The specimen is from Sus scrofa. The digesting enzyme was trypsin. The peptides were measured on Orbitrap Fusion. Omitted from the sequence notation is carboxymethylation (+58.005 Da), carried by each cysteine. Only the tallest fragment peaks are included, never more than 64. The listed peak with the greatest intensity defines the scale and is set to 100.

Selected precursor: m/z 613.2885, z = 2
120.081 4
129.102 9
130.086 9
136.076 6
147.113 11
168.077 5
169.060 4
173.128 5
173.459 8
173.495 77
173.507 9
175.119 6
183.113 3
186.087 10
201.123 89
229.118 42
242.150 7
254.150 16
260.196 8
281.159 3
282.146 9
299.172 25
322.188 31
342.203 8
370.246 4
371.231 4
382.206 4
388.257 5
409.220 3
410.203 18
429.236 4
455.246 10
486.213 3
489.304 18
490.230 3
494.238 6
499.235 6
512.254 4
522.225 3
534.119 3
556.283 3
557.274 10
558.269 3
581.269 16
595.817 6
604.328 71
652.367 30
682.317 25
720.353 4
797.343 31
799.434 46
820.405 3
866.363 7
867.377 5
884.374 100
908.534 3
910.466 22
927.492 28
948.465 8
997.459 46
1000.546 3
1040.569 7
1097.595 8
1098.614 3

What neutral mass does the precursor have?
(m/z − 1.00728) × 2 = 1224.562 Da.

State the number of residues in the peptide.
It has 11 residues.

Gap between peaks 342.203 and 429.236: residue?
A difference of 87.033 is observed; it matches serine (S), residue mass 87.032.

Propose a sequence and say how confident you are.
  DIISDTSGDFR [99%]

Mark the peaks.
F immonium = 120.08; y1 = 175.12; a2 = 201.12; b2 = 229.12; y2 = 322.19; b3 = 342.20; b4 = 429.24; y9-H2O 2+ = 490.23; y4 = 494.24; y9 2+ = 499.24; y5 = 581.27; y6 = 682.32; y7 = 797.34; y8-H2O = 866.36; y8 = 884.37; y9 = 997.46
Probable second peptide in the scan: QGIQFYTQLK, charge 2, m/z 613.33; its peaks: y1 = 147.11; b2 = 186.09; y2 = 260.20; b3 = 299.17; y3 = 388.26; y4 = 489.30; y5 = 652.37; y6 = 799.43; y7 = 927.49; y9 = 1097.60